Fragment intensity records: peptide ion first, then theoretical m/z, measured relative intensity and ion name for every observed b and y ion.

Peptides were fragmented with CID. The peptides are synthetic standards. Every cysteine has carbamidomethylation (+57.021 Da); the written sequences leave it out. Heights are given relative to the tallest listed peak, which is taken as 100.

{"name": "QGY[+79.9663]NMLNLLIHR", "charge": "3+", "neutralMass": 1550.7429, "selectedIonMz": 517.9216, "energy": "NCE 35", "peaks": [[156.593, 2, "y2^2"], [175.119, 10, "y1"], [213.135, 7, "y3^2"], [269.677, 11, "y4^2"], [312.178, 18, "y2"], [326.219, 15, "y5^2"], [383.240, 55, "y6^2"], [425.262, 65, "y3"], [429.117, 8, "b3"], [439.782, 100, "y7^2"], [505.302, 32, "y8^2"], [538.346, 43, "y4"], [543.160, 4, "b4"], [562.324, 17, "y9^2"], [651.430, 15, "y5"], [674.200, 16, "b5"], [683.839, 12, "y10^2"], [689.323, 7, "b11^2"], [712.349, 5, "y11^2"], [765.473, 20, "y6"], [787.284, 4, "b6"], [878.557, 1, "y7"], [901.327, 10, "b7"], [1014.411, 4, "b8"]]}

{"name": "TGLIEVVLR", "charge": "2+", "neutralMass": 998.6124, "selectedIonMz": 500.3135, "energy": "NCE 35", "peaks": [[159.076, 3, "b2"], [175.119, 5, "y1"], [243.674, 2, "y4^2"], [272.160, 41, "b3"], [288.203, 14, "y2"], [364.737, 2, "y6^2"], [385.245, 30, "b4"], [387.271, 20, "y3"], [421.279, 16, "y7^2"], [449.790, 1, "y8^2"], [486.340, 28, "y4"], [514.287, 9, "b5"], [613.356, 11, "b6"], [615.382, 100, "y5"], [712.424, 11, "b7"], [728.466, 71, "y6"], [825.508, 8, "b8"], [841.551, 7, "y7"], [898.572, 2, "y8"]]}

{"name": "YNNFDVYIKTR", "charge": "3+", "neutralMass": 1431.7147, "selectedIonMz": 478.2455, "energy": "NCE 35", "peaks": [[175.119, 2, "y1"], [259.176, 2, "y4^2"], [276.167, 4, "y2"], [278.114, 24, "b2"], [340.708, 11, "y5^2"], [390.242, 46, "y6^2"], [392.156, 4, "b3"], [404.262, 5, "y3"], [447.756, 24, "y7^2"], [517.346, 5, "y4"], [521.290, 24, "y8^2"], [539.225, 2, "b4"], [578.311, 100, "y9^2"], [579.285, 81, "b9^2"], [635.333, 40, "y10^2"], [654.252, 9, "b5"], [680.409, 4, "y5"], [753.320, 1, "b6"], [779.477, 2, "y6"], [894.504, 2, "y7"]]}

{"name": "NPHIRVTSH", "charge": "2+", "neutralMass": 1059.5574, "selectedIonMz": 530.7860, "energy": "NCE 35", "peaks": [[156.077, 6, "y1"], [243.109, 4, "y2"], [356.709, 6, "y6^2"], [425.238, 100, "y7^2"], [443.225, 2, "y4"], [453.251, 4, "b8^2"], [462.246, 4, "b4"], [473.764, 14, "y8^2"], [599.326, 3, "y5"], [618.347, 1, "b5"], [712.410, 5, "y6"], [717.415, 2, "b6"], [818.463, 2, "b7"], [849.469, 3, "y7"], [905.495, 6, "b8"]]}

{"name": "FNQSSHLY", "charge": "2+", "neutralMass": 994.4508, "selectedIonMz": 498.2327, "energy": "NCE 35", "peaks": [[182.081, 52, "y1"], [260.132, 2, "y4^2"], [262.119, 66, "b2"], [295.165, 14, "y2"], [351.154, 8, "b6^2"], [367.677, 46, "y6^2"], [390.177, 29, "b3"], [407.696, 26, "b7^2"], [424.698, 22, "y7^2"], [432.224, 21, "y3"], [477.209, 11, "b4"], [519.256, 36, "y4"], [564.241, 1, "b5"], [606.288, 99, "y5"], [701.300, 18, "b6"], [734.347, 100, "y6"], [814.384, 47, "b7"], [848.390, 17, "y7"]]}

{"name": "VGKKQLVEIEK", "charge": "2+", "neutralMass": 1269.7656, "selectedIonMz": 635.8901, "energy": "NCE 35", "peaks": [[276.155, 17, "y2"], [285.192, 14, "b3"], [377.253, 2, "b7^2"], [389.239, 34, "y3"], [413.287, 16, "b4"], [441.774, 5, "b8^2"], [493.798, 13, "y8^2"], [498.316, 12, "b9^2"], [518.282, 41, "y4"], [541.346, 19, "b5"], [557.845, 70, "y9^2"], [562.837, 27, "b10^2"], [586.356, 42, "y10^2"], [617.350, 40, "y5"], [654.430, 21, "b6"], [730.435, 53, "y6"], [753.498, 44, "b7"], [858.493, 96, "y7"], [882.541, 44, "b8"], [986.588, 100, "y8"], [995.625, 45, "b9"], [1114.683, 2, "y9"], [1124.667, 38, "b10"], [1171.704, 2, "y10"]]}